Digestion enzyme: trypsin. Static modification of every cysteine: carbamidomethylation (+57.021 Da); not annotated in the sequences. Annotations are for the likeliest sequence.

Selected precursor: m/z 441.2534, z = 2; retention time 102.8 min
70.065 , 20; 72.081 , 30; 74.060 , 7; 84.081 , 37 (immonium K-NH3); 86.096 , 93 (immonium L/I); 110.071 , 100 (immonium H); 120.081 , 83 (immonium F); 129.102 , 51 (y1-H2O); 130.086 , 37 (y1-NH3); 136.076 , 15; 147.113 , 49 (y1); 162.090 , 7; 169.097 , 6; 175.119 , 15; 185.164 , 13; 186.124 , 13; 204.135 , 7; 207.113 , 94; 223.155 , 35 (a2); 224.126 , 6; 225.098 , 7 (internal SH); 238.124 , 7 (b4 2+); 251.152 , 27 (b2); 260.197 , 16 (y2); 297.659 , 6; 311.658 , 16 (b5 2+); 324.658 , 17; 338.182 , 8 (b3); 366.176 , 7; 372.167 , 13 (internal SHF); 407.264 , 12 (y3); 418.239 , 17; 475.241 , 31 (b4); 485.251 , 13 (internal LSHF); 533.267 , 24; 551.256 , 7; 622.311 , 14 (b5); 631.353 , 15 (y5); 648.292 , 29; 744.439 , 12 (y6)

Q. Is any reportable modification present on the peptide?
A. No.

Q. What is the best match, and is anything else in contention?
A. HLSHFLK
Estimated confidence: high
Other candidates: none in contention

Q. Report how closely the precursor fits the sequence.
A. Theoretical m/z 441.2532; mass error +0.4 ppm.

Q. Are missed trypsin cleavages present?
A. Zero missed sites.

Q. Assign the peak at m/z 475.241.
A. The signal at m/z 475.241 corresponds to b4, namely the first 4 residues (HLSH), charge 1+.

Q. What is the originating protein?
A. Bifunctional dihydropteroate synthase/dihydropteroate reductase (folP, O25830, Helicobacter pylori), residues 307 to 313.